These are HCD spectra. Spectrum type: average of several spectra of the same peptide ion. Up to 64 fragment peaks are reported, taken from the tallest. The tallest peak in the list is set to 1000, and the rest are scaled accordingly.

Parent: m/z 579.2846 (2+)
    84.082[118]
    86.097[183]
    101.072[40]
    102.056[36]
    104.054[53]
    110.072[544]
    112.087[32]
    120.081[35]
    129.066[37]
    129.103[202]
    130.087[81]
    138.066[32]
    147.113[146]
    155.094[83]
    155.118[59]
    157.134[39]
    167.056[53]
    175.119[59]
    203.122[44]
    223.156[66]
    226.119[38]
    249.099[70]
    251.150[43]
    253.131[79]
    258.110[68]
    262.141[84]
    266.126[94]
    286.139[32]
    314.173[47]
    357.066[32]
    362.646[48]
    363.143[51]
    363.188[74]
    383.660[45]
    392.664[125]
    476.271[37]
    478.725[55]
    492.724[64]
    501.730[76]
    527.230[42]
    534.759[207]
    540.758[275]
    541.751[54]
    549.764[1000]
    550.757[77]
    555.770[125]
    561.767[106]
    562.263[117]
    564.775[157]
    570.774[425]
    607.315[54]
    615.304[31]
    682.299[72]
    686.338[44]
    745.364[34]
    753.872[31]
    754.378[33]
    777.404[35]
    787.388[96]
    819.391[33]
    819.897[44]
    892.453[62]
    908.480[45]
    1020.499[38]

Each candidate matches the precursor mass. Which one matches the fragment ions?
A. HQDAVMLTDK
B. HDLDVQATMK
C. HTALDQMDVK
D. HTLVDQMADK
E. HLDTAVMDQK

A, sequence HQDAVMLTDK. The b and y ion matches total 9 for A, 2 for B, 2 for C, 3 for D and 3 for E.

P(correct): 99%
Explained peaks:
y1+ +K	147.113
y2+ +D	262.141
y3+ +T	363.188
y4+ +L	476.271
y5+ +M	607.315
y8+ +DAV	892.453
y9+ +Q	1020.499
b2+ +HQ	266.126
b6+	682.299
y1-H2O+	129.103
y1-NH3+	130.087
b2-NH3+	249.099
b3-H2O+	363.143
p-NH3++	570.774
internal-DAV	286.139
Imm-K-NH3	84.082
Imm-L/I	86.097
Imm-Q	101.072
Imm-M	104.054
Imm-H	110.072